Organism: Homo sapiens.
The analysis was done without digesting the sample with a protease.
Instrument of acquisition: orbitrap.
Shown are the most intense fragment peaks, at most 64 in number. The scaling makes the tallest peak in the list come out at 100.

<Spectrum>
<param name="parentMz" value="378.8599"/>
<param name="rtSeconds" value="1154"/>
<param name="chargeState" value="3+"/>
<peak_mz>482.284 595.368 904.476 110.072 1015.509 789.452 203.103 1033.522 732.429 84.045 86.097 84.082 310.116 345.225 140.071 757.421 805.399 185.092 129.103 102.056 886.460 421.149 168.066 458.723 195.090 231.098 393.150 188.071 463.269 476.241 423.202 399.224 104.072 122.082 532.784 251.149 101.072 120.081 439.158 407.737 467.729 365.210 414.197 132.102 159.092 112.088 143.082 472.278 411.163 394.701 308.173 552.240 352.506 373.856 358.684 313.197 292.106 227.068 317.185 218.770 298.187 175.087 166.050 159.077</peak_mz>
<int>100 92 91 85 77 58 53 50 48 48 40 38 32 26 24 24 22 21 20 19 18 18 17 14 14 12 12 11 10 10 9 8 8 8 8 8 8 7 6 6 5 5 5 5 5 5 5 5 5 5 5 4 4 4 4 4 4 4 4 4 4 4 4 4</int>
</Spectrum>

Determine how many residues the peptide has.
The peptide has 10 residues.

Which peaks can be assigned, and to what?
{"482.284": "y4", "595.368": "y5", "904.476": "y8", "110.072": "Imm-H", "1015.509": "y9-H2O", "789.452": "y7", "203.103": "a2", "1033.522": "y9", "732.429": "y6", "84.045": "Imm-E-H2O", "86.097": "Imm-L/I", "310.116": "int DGH", "345.225": "y3", "102.056": "Imm-E", "886.460": "y8-H2O", "195.090": "int GH", "231.098": "b2", "423.202": "int DGHL", "251.149": "int HL", "439.158": "int EDGH", "112.088": "Imm-R-NH3", "308.173": "int GHL", "298.187": "y5(2+)"}

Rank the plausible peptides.
TEDGHLHRAV
Match probability: 99%

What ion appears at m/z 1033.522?
m/z 1033.522, ion y9, the last 9 residues (EDGHLHRAV), charge 1+.

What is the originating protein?
Semaphorin-4F (SEMA4F, O95754), residues 457 to 466.

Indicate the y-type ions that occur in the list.
y3, y4, y5, y6, y7, y8 and y9.

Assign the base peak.
Assignment for m/z 482.284: y4, i.e. the last 4 residues (HRAV), charge 1+.